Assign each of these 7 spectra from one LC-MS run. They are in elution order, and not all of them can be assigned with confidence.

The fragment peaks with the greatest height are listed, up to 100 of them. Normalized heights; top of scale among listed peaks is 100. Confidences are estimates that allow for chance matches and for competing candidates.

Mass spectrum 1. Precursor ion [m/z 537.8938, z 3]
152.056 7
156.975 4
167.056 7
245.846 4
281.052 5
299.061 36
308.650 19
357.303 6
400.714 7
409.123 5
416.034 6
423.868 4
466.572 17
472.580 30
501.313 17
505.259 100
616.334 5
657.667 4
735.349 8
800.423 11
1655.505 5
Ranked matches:
1. S(+79.97)PHRSS(+79.97)PSDTRPK (55%)
2. S(+79.97)PHRS(+79.97)SPSDTRPK (20%)
3. SPHRS(+79.97)S(+79.97)PSDTRPK (15%)
Ion assignments for the first candidate:
  400.714 y7++
  501.313 y4
  616.334 y5
  800.423 y7

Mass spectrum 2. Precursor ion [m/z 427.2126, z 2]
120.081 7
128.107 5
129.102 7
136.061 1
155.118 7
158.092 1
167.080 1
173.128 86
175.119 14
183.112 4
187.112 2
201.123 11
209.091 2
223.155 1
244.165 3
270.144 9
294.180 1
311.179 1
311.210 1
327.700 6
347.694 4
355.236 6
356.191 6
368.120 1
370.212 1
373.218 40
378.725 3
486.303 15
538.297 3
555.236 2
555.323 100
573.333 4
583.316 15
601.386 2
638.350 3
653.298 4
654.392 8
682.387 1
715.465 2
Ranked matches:
1. TVS(+79.97)LPTR (99%)
Mods: phosphorylation on S3 | Residues the ladder does not order: T1-V2, P5-T6
Ion assignments:
  158.092 y1-NH3
  173.128 a2
  175.119 y1
  183.112 b2-H2O
  201.123 b2
  270.144 b3-H3PO4
  327.700 y6-H3PO4++
  356.191 y3-NH3
  368.120 b3
  373.218 y3
  486.303 y4
  555.323 y5-H3PO4
  653.298 y5
  654.392 y6-H3PO4

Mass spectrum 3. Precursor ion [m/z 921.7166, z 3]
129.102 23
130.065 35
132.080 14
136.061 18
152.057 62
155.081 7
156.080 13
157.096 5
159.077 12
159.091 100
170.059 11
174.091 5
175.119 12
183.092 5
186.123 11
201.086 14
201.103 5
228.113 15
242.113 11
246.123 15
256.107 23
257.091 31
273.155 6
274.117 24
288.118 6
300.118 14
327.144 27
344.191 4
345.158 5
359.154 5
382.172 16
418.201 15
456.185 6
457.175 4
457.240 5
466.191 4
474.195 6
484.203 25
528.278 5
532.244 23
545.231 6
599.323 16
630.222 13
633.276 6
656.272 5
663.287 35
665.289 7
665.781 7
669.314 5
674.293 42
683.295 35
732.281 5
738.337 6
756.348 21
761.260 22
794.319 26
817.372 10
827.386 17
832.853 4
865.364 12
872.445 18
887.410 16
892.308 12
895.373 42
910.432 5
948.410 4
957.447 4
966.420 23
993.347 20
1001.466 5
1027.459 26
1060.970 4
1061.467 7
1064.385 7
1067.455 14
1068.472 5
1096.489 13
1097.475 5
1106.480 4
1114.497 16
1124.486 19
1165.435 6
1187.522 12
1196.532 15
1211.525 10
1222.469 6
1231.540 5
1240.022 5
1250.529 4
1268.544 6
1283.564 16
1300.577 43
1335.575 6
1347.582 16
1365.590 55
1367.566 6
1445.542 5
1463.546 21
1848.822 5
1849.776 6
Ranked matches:
1. WSAEASGKPSPSDPGSGTATMMNSS(+79.97)SR (45%)
2. WSAEASGKPSPSDPGSGTATMMNS(+79.97)SSR (30%)
3. WSAEASGKPSPSDPGSGTATMMNSSS(+79.97)R (25%)
Ion assignments for the first candidate:
  155.081 internal PG
  159.077 internal SA
  159.091 imm. W
  175.119 y1
  186.123 internal GK
  201.086 internal AE
  242.113 internal PGS
  246.123 a2
  256.107 b2-H2O
  273.155 internal SGK
  274.117 b2
  288.118 internal SAE
  300.118 internal PSD
  327.144 b3-H2O
  344.191 internal ASGK
  345.158 b3
  359.154 internal SAEA
  418.201 y4-H3PO4
  456.185 b4-H2O
  474.195 b4
  484.203 internal PSPSD
  532.244 y5-H3PO4
  545.231 b5
  630.222 y5
  663.287 y6-H3PO4
  683.295 y14-H3PO4++
  732.281 y14++
  761.260 y6
  794.319 y7-H3PO4
  817.372 b8
  832.853 y17-H3PO4++
  892.308 y7
  895.373 y8-H3PO4
  966.420 y9-H3PO4
  993.347 y8
  1001.466 b10
  1060.970 y22-H3PO4++
  1061.467 y22-H3PO4++ isotope
  1064.385 y9
  1067.455 b22++
  1096.489 y23-H3PO4++
  1124.486 b23++
  1165.435 y10
  1196.532 y25-H3PO4++
  1211.525 y12-H3PO4
  1222.469 y11
  1240.022 y26-H3PO4++
  1268.544 y13-H3PO4
  1283.564 b13-NH3
  1300.577 b13
  1365.590 y14-H3PO4
  1445.542 y14-H2O
  1463.546 y14

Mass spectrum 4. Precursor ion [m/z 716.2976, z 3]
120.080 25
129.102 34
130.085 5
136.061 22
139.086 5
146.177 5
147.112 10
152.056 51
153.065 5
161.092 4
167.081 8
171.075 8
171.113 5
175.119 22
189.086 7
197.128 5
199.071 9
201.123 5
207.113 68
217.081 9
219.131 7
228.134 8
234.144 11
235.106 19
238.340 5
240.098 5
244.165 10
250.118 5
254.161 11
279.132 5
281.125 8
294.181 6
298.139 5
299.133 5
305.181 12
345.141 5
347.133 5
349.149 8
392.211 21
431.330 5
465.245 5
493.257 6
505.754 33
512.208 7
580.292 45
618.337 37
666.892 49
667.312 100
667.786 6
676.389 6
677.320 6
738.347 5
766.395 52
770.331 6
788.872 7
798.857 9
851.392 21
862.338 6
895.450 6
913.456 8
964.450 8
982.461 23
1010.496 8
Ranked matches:
1. SFNYS(+79.97)PNSSTSEVSSTSASK (65%)
2. SFNYSPNS(+79.97)STSEVSSTSASK (15%)
3. SFNYSPNSS(+79.97)TSEVSSTSASK (10%)
Ion assignments for the first candidate:
  120.080 imm. F
  129.102 y1-H2O
  130.085 y1-NH3
  147.112 y1
  161.092 internal ST-CO
  171.075 internal ST-H2O
  189.086 internal ST
  199.071 internal SE-H2O
  207.113 a2
  217.081 internal SE
  234.144 y2
  235.106 b2
  281.125 internal PNS-H2O
  299.133 internal PNS
  305.181 y3
  349.149 b3
  392.211 y4
  493.257 y5
  512.208 b4
  580.292 y6
  667.312 y7
  677.320 y14-H2O++
  766.395 y8
  964.450 y10-H2O
  982.461 y10

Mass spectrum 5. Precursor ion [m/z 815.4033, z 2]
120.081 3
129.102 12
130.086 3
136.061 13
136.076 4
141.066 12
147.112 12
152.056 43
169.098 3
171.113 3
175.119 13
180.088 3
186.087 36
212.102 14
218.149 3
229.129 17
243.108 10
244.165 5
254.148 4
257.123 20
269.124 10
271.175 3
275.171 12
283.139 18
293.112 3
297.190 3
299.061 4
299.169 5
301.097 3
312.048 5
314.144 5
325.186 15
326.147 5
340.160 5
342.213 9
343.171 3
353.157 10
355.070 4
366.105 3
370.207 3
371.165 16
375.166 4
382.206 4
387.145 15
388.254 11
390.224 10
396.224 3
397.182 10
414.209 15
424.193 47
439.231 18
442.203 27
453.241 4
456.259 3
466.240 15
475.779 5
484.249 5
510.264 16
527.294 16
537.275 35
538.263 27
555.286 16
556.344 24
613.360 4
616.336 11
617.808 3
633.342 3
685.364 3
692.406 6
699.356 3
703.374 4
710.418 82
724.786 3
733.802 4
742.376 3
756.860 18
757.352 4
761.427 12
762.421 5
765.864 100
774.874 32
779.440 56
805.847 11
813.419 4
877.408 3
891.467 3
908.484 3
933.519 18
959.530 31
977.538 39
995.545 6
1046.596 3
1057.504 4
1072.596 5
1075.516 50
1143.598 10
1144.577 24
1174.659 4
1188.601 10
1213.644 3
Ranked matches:
1. GGAAGGALPTS(+79.97)PGPALGAK (99%)
Mods: phosphorylation on S11 | Residues the ladder does not order: G1-A3, P9-T10, P14-A15
Ion assignments:
  129.102 y1-H2O
  130.086 y1-NH3
  147.112 y1
  169.098 internal PA
  171.113 internal LG
  186.087 b3
  218.149 y2
  229.129 a4
  257.123 b4
  275.171 y3
  299.169 internal GGAL
  314.144 b5
  343.171 a6
  353.157 b6-H2O
  366.105 internal PTS(+79.97)
  371.165 b6
  388.254 y4
  390.224 y9-H3PO4++
  414.209 a7
  424.193 b7-H2O
  442.203 b7
  527.294 a8
  537.275 b8-H2O
  538.263 y11++
  555.286 b8
  556.344 y6
  613.360 y7
  710.418 y8
  779.440 y9-H3PO4
  877.408 y9
  977.538 y11-H3PO4
  1057.504 y11-H2O
  1075.516 y11
  1144.577 b15-H3PO4
  1188.601 y12

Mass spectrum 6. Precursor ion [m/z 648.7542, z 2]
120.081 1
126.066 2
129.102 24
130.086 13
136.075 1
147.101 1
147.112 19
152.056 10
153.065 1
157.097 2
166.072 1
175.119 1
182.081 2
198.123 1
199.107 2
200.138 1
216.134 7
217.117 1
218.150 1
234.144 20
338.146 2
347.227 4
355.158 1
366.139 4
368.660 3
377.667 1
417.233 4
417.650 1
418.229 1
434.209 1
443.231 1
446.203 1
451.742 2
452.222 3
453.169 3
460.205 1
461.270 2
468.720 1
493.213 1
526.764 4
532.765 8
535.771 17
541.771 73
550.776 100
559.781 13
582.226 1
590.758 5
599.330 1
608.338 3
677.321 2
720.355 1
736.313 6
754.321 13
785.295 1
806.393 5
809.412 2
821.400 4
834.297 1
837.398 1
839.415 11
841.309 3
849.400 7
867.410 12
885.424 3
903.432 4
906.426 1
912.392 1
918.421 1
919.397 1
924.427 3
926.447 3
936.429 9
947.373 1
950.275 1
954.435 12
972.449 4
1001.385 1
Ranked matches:
1. (-17.03)-QSS(+79.97)S(+79.97)RFNLSK (50%)
2. (-17.03)-QS(+79.97)SS(+79.97)RFNLSK (45%)
3. (-17.03)-QS(+79.97)S(+79.97)SRFNLSK (5%)
Ion assignments for the first candidate:
  120.081 imm. F
  129.102 y1-H2O
  130.086 y1-NH3
  147.112 y1
  216.134 y2-H2O
  217.117 y2-NH3
  234.144 y2
  347.227 y3
  417.233 y7-H3PO4++
  461.270 y4
  608.338 y5
  950.275 b7

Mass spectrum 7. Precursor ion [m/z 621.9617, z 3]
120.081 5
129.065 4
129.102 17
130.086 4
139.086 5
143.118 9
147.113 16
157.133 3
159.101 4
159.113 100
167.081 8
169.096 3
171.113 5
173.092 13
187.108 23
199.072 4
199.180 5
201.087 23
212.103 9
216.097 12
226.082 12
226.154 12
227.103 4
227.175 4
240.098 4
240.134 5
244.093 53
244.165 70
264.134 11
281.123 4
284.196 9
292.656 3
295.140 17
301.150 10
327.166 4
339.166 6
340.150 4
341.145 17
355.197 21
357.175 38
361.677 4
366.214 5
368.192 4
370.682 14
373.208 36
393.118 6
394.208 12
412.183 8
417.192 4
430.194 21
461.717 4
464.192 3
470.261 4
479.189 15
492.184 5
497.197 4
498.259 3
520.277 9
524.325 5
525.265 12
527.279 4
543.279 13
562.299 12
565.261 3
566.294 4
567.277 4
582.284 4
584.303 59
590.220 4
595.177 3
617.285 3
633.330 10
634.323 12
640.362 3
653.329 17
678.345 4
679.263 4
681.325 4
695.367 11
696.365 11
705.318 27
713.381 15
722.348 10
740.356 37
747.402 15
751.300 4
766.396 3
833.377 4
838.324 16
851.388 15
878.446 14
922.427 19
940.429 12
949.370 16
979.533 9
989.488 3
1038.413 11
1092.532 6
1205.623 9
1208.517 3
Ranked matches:
1. SVNEILGLAESS(+79.97)PNEPK (99%)
Mods: phosphorylation on S12 | Residues the ladder does not order: S1-V2, A9-S11, P13-N14
Ion assignments:
  129.102 y1-H2O
  130.086 y1-NH3
  143.118 internal LG-CO
  147.113 y1
  159.113 a2
  169.096 b2-H2O
  171.113 internal LG
  173.092 internal AE-CO
  187.108 b2
  199.180 internal IL-CO
  201.087 internal AE
  212.103 internal PN
  216.097 internal NE-CO
  226.082 internal NE-H2O
  226.154 y2-H2O
  227.103 internal EP
  227.175 internal IL
  244.093 internal NE
  244.165 y2
  284.196 internal ILG
  292.656 y5++
  301.150 b3
  327.166 y6-H3PO4++
  339.166 internal NEI-H2O
  341.145 internal PNE
  355.197 y3-H2O
  357.175 internal NEI
  370.682 y7-H3PO4++
  373.208 y3
  412.183 b4-H2O
  430.194 b4
  470.261 internal NEIL
  525.265 b5-H2O
  543.279 b5
  566.294 y5-H2O
  567.277 y5-NH3
  584.303 y5
  653.329 y6-H3PO4
  695.367 b7-H2O
  713.381 b7
  740.356 y7-H3PO4
  751.300 y6
  940.429 y9-H3PO4
  949.370 y8-H2O
  1038.413 y9
  1208.517 y11

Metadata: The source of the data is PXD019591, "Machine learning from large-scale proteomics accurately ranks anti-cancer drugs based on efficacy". The sample material stems from Homo sapiens. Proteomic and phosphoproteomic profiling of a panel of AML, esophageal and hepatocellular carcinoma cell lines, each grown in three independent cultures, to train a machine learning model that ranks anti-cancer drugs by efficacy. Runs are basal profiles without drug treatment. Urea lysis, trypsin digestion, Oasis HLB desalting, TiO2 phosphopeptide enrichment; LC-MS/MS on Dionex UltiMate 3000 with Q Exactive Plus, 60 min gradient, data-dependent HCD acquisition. Sample conditions: material: cancer cell line. Enzymatic digestion was performed using trypsin. Data were collected with HCD fragmentation on Q Exactive Plus.